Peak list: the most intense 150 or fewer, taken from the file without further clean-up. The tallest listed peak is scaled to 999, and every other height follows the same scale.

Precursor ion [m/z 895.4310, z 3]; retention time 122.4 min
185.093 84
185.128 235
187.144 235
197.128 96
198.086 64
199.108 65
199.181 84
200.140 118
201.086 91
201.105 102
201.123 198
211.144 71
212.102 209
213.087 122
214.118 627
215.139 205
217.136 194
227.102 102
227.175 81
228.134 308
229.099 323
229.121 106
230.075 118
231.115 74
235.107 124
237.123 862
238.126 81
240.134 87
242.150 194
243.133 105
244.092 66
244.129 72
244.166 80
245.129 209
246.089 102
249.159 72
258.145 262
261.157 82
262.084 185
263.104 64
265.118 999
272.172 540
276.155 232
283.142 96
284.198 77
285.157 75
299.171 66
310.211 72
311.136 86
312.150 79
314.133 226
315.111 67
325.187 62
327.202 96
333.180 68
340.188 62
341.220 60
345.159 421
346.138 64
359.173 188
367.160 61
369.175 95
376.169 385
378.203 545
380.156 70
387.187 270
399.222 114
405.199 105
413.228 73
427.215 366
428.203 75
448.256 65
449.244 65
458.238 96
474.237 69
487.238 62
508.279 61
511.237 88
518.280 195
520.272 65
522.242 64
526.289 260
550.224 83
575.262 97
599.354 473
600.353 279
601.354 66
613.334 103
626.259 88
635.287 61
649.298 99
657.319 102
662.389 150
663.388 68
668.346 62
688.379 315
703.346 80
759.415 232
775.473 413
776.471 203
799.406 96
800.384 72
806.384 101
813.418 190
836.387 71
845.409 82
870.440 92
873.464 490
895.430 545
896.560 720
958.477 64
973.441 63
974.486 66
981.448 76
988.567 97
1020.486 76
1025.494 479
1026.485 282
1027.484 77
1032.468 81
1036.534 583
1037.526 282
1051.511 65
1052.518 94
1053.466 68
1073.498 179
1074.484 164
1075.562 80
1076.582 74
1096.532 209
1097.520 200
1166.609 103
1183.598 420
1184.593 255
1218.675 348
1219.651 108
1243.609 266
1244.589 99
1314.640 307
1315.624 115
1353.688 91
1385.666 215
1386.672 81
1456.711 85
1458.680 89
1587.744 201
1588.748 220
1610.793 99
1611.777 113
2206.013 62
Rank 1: TYLAPMFYSPC[+57.0215]GLFYNAGLLEEK (secure, 99%)
Mods: carbamidomethylation on C11
Formula: C126H182N26O35S2
Precursor error: +0.3 ppm
Cleavages seen: 13 of 22
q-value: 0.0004
Neutral mass: 2683.271 Da
Annotated peaks: 237.123 [a2] | 238.126 [a2 isotope] | 242.150 [int. AGL] | 258.145 [y2-H2O] | 265.118 [b2] | 276.155 [y2] | 284.198 [int. GLL] | 315.111 [int. PC[+57.0215]G] | 376.169 [int. PMF] | 378.203 [b3] | 387.187 [y3-H2O] | 405.199 [y3] | 449.244 [b4] | 518.280 [y4] | 575.262 [int. PC[+57.0215]GLF] | 626.259 [int. PMFYS] | 668.346 [y12-H2O++] | 688.379 [y6] | 759.415 [y7] | 806.384 [b7-H2O] | 873.464 [y8] | 895.430 [p+++] | 1036.534 [y9] | 1074.484 [b9] | 1183.598 [y10] | 1184.593 [y10 isotope] | 1353.688 [y12] | 1610.793 [y14]

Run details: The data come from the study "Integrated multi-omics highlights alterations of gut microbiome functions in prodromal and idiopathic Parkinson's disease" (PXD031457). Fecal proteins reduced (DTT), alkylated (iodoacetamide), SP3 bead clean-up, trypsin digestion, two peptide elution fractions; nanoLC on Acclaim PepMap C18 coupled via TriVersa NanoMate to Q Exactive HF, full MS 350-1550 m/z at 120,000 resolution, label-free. Sample conditions: organism: human gut metagenome; material: feces. Digestion protease: trypsin. Spectra were acquired on Q Exactive HF.